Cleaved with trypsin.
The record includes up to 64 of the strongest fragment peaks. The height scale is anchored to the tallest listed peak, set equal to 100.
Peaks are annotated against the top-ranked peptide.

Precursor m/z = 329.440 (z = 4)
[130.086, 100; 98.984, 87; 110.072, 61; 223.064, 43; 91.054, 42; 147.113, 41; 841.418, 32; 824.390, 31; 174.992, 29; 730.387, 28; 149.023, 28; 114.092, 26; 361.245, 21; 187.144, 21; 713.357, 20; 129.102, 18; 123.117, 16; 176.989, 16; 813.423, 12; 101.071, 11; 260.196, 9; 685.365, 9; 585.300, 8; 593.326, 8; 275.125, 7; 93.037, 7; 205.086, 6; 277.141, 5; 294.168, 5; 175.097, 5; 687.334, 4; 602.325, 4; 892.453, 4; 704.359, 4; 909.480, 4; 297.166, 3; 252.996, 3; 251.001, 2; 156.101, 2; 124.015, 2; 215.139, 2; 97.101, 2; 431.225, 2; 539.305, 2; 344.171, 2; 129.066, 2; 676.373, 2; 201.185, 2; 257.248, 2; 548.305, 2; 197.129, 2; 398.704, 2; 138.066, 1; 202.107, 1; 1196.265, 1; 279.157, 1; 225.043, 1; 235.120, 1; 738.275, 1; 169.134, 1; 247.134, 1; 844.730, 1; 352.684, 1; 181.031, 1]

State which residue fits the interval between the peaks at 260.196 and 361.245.
The spacing comes out at 101.049. That corresponds to threonine (T), residue mass 101.048.

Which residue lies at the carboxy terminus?
Lysine (K).

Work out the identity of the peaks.
m/z 147.113: y1 +K
m/z 260.196: y2 +L
m/z 361.245: y3 +T
m/z 275.125: b2 +HH
m/z 138.066: b2++
m/z 431.225: b3 +R
m/z 585.300: b5 +PG
m/z 713.357: b6 +Q
m/z 841.418: b7 +Q
m/z 129.102: y1-H2O
m/z 130.086: y1-NH3
m/z 824.390: b7-NH3
m/z 685.365: a6
m/z 813.423: a7
m/z 187.144: internal IT-CO
m/z 197.129: internal IT-H2O
m/z 215.139: internal IT
m/z 294.168: internal HR
m/z 101.071: immonium Q
m/z 110.072: immonium H

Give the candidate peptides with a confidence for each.
HHRPGQQITLK - 0.99

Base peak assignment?
The signal at m/z 130.086 corresponds to y1-NH3, namely the last residue (K), charge 1+ after loss of ammonia.

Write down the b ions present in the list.
b2, b3, b5, b6 and b7.

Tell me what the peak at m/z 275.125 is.
The signal at m/z 275.125 is annotated b2: the first 2 residues (HH), charge 1+.

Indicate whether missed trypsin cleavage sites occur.
No.